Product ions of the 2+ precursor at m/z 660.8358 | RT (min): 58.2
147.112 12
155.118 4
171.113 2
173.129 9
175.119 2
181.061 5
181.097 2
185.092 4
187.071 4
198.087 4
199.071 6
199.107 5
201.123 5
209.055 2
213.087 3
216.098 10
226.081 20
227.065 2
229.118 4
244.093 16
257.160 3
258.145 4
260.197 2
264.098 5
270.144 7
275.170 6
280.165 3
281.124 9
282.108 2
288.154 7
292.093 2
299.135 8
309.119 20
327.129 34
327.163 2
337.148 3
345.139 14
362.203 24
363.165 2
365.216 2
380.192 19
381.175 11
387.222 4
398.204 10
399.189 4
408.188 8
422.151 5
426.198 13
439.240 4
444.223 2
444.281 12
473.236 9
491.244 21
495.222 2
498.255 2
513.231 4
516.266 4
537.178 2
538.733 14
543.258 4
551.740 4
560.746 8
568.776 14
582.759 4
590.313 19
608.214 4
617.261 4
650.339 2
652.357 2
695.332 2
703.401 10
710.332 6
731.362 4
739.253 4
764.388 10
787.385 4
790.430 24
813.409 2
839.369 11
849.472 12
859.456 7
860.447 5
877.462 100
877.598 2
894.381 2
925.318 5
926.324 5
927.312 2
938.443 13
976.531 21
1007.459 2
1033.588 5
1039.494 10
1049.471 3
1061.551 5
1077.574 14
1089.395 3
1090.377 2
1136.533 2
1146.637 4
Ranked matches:
1. ENTVSSLVESQK [99%]
Modifications: none
Monoisotopic mass: 1319.6569 Da
Error: +0.1 ppm
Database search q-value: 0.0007
Observed mass: 1319.657 Da
Order not shown by the fragments: E1-N2
Identified fragments: 147.112 = y1; 173.129 = int(TV-CO); 201.123 = int(TV); 216.098 = a2; 226.081 = b2-H2O; 227.065 = b2-NH3; 229.118 = int(VE); 244.093 = b2; 257.160 = y2-H2O; 258.145 = y2-NH3; 270.144 = int(TVS-H2O); 275.170 = y2; 288.154 = int(TVS); 327.129 = b3-H2O; 345.139 = b3; 362.203 = y3; 387.222 = int(VSSL); 426.198 = b4-H2O; 439.240 = y8++; 473.236 = y4-H2O; 491.244 = y4; 513.231 = b5-H2O; 590.313 = y5; 703.401 = y6; 731.362 = b7; 790.430 = y7; 813.409 = b8-NH3; 859.456 = y8-H2O; 860.447 = y8-NH3; 877.462 = y8; 976.531 = y9; 1077.574 = y10
Probable co-eluting peptide: ADPTVESEEAFK (2+, m/z 661.81): 187.071 = b2; 365.216 = y3; 710.332 = y6; 938.443 = y8; 1039.494 = y9

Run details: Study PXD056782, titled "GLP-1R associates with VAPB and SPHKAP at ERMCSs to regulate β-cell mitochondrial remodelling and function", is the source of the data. Derived from Rattus norvegicus. Protease for the digest: trypsin. Peptides were fragmented with HCD and the spectra were recorded on Q Exactive.